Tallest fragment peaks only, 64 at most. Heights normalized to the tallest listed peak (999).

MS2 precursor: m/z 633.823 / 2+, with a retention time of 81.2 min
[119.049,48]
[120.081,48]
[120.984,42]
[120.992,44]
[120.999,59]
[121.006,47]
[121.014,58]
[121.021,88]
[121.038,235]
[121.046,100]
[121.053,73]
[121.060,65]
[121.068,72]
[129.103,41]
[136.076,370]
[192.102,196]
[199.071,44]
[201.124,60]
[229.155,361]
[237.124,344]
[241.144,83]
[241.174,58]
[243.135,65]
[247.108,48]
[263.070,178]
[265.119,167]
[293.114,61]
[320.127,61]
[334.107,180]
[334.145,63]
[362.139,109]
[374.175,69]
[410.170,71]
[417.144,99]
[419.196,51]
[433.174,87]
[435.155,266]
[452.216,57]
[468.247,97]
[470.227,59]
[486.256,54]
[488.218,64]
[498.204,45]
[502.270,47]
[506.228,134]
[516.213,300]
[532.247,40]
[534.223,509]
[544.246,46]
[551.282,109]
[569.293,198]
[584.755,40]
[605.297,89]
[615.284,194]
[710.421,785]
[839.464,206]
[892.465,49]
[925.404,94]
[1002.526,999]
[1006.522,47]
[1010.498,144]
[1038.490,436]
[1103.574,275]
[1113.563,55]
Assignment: YTYEPRDLPL (prob. 99%)
Mods: none
Chemical formula: C59H87N13O18
Calculated mass: 1265.6292 Da
Explained intensity: 47%
Protein: Anterior gradient protein 3 (AGR3, Q8TD06)
Observed mass: 1265.631 Da
Order taken from the database: P5-D7, P9-L10
Labelled peaks: {"136.076": "Y immonium", "229.155": "y2", "237.124": "a2", "247.108": "b2-H2O", "265.119": "b2", "293.114": "internal YE", "410.170": "b3-H2O", "710.421": "y6", "839.464": "y7", "925.404": "b7", "1002.526": "y8", "1010.498": "a8", "1038.490": "b8", "1103.574": "y9"}

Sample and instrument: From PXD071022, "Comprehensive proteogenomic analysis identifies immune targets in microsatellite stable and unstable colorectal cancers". The biological material was derived from Homo sapiens. Sample details: material: primary tumor tissue (colon); clinical group: colorectal adenocarcinoma; extract: HLA class I peptides (W6/32 immunoprecipitation). The spectra come from peptides that were not subjected to protease digestion. Instrument for these spectra: Orbitrap Ascend.